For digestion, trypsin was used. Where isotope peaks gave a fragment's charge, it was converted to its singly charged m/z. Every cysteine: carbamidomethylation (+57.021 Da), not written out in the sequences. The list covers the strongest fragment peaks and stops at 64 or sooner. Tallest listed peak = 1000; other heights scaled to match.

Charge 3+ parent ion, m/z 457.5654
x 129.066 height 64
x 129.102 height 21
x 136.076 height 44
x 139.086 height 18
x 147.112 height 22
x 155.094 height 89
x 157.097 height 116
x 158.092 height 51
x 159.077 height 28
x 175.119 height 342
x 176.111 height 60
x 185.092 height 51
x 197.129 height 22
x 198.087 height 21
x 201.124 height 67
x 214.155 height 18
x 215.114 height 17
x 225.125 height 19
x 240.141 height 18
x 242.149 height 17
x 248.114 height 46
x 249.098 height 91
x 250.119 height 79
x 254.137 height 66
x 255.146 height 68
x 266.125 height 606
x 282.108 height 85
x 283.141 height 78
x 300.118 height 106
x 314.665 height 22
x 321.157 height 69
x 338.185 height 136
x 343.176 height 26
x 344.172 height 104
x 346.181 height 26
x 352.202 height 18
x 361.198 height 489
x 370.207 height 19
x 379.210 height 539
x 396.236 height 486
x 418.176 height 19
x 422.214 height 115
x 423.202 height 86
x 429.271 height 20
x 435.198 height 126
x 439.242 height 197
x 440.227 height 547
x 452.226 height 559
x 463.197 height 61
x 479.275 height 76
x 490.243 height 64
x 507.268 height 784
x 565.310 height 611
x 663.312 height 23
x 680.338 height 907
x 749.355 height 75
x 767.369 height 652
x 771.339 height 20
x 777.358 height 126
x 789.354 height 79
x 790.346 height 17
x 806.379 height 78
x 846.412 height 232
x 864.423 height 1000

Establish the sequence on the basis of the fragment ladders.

The precursor's neutral mass is 1369.674 Da, given m/z 457.5654 and charge 3+.

Starting from water plus a proton (19.018), the y series reads from the C-terminus:
y1 175.119: +156.101 = R
y2 338.185: +163.066 = Y
y3 452.226: +114.041 = N
y4 565.310: +113.084 = L/I
y5 680.338: +115.028 = D
y6 767.369: +87.031 = S
y7 864.423: +97.054 = P
Delta mass, final y ion to intact peptide (MH+): 506.26 = unidentified residues

b series, N-terminal end first, starting from the mass of a proton (1.007):
b2 266.125: +265.118 = a gap (could be H + Q, in either order)
b3 379.210: +113.085 = L/I
b4 507.268: +128.058 = Q
b(n) 806.379: +299.111 = unidentified residues

What the steps support is <265.118>LQPSDLNYR; they leave the rest open. Each L may be isoleucine.

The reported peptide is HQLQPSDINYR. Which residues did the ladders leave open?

- HQ: calculated 265.117, observed 265.118
Its calculated mass is 1369.674 Da, and the precursor gives 1369.674.

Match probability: 99%
Fragment annotation:
136.076 imm Y
157.097 internal PS-CO
158.092 y1-NH3
175.119 y1
185.092 internal PS
214.155 internal QL-CO
242.149 internal QL
248.114 b2-H2O
249.098 b2-NH3
254.137 b4++
266.125 b2
282.108 internal PSD-H2O
300.118 internal PSD
321.157 y2-NH3
338.185 y2
346.181 b6++
361.198 b3-H2O
370.207 internal QLQ
379.210 b3
435.198 y3-NH3
452.226 y3
479.275 a4
490.243 b4-NH3
507.268 b4
565.310 y4
663.312 y5-NH3
680.338 y5
749.355 y6-H2O
767.369 y6
789.354 b7-NH3
806.379 b7
846.412 y7-H2O
864.423 y7